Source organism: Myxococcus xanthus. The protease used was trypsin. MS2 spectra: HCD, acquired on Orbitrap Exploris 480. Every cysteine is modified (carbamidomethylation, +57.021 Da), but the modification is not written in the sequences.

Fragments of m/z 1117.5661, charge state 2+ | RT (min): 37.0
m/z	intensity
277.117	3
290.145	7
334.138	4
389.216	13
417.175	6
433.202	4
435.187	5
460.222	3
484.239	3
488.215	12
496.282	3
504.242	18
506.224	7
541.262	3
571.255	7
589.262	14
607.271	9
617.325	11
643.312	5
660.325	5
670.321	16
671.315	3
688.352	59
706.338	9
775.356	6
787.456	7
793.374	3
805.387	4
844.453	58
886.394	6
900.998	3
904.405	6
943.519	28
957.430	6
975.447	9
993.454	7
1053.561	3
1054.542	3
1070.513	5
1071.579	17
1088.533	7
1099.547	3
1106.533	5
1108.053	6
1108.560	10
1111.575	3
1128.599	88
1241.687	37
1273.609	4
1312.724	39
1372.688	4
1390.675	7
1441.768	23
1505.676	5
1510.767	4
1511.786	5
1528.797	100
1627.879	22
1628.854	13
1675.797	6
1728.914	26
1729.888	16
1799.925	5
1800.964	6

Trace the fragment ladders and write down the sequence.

Precursor: m/z 1117.5661; charge: 2+; neutral mass: 2233.118 Da.

y series, read from the C-terminus, starting from water plus a proton (19.018):
y2 290.145: +271.127 = a gap (could be D + R, in either order)
y3 389.216: +99.071 = V
y4 504.242: +115.026 = D
y5 617.325: +113.083 = L/I
y6 688.352: +71.027 = A
y ion 844.453: +156.101 = a gap (could be R, or G + V, in either order)
y ion 943.519: +99.066 = V
y ion 1071.579: +128.060 = Q
y ion 1128.599: +57.020 = G
y ion 1241.687: +113.088 = L/I
y ion 1312.724: +71.037 = A
y ion 1441.768: +129.044 = E
y ion 1528.797: +87.029 = S
y ion 1627.879: +99.082 = V
y ion 1728.914: +101.035 = T
From the last y ion up to MH+: 505.21 = a stretch that the mass alone does not identify

Here is the b series, read from the N-terminus and starting from a proton (1.007):
b ion 334.138: +333.131 = a gap (could be F + W, or M(+15.99) + W, in either order)
b ion 435.187: +101.049 = T
b ion 506.224: +71.037 = A
b ion 607.271: +101.047 = T
b ion 706.338: +99.067 = V
b ion 793.374: +87.036 = S
b ion 993.454: +200.080 = a gap (could be A + E, in either order)
b ion 1106.533: +113.079 = L/I
b ion 1390.675: +284.142 = a gap (could be F + H, or Q + R, in either order)

From these steps alone: [gap 333.131]TATVSEALGQV[gap 156.101]ALDV[gap 271.127]. Leu and Ile weigh the same, so both are written L.

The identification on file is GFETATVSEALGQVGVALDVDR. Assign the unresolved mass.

- GFE: calculated 333.132, observed 333.131
- GV: calculated 156.090, observed 156.101
- DR: calculated 271.128, observed 271.127
Peptide mass: 2233.123 Da (calculated).

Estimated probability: 0.99
Peak assignments:
1528.80,y15
1128.60,y11
688.35,y6
844.45,y8
1312.72,y13
1241.69,y12
943.52,y9
1728.91,y17
1441.77,y14
1627.88,y16
504.24,y4
1071.58,y10
589.26,b6-H2O
389.22,y3
488.22,b5-H2O
617.33,y5
1108.56,precursor-H2O^2+
975.45,b10-H2O
706.34,b7
607.27,b6
1088.53,b11-H2O
1390.68,b14
993.45,b10
506.22,b5
290.15,y2
904.41,b9-H2O
417.18,b4-H2O
775.36,b8-H2O
435.19,b4
1106.53,b11
1511.79,y15-NH3
1799.93,y18
1510.77,y15-H2O
1273.61,b13-H2O
334.14,b3
1372.69,b14-H2O
793.37,b8
1053.56,y10-H2O
1111.58,y11-NH3
277.12,internal FE
1054.54,y10-NH3